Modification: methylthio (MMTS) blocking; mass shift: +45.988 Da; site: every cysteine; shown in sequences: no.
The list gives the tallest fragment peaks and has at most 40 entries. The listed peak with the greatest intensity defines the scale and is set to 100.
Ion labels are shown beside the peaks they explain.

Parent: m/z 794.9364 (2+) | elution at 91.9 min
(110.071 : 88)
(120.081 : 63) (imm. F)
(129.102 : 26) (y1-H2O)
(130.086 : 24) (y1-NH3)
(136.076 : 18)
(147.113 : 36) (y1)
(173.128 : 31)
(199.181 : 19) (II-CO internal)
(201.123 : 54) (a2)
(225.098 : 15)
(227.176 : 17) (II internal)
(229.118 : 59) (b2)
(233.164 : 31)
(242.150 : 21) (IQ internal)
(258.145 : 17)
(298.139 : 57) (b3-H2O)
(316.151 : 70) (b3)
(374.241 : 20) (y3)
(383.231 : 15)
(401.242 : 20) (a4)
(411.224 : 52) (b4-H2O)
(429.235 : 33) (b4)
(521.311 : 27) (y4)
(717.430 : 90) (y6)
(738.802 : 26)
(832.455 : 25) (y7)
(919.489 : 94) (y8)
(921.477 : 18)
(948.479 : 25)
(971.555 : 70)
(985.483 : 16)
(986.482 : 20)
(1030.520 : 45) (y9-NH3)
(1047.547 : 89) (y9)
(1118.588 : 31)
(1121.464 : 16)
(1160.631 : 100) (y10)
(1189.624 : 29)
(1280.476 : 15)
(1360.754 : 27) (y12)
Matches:
  VESIIQSDPVFNLK: 99%
PTMs: none; Cleavages seen: 10 of 13; From protein: Peroxisomal acyl-coenzyme A oxidase 2 (Acox2, P97562); Location: 53-66; Species: Rattus norvegicus; Residues the ladder does not order: V1-E2, P9-V10, N12-L13

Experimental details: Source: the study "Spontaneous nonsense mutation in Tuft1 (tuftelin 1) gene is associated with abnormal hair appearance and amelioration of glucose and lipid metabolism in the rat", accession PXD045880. Taxon: Rattus norvegicus. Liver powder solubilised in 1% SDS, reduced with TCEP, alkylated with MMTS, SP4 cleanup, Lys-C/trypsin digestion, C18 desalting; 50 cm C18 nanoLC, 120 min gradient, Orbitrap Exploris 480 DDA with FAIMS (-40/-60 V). Sample conditions: strain: BXH6 recombinant inbred; material: liver; genotype: Tuft1 nonsense mutant. The protein sample was treated with trypsin for digestion. Fragment spectra were generated by HCD and measured on Orbitrap Exploris 480.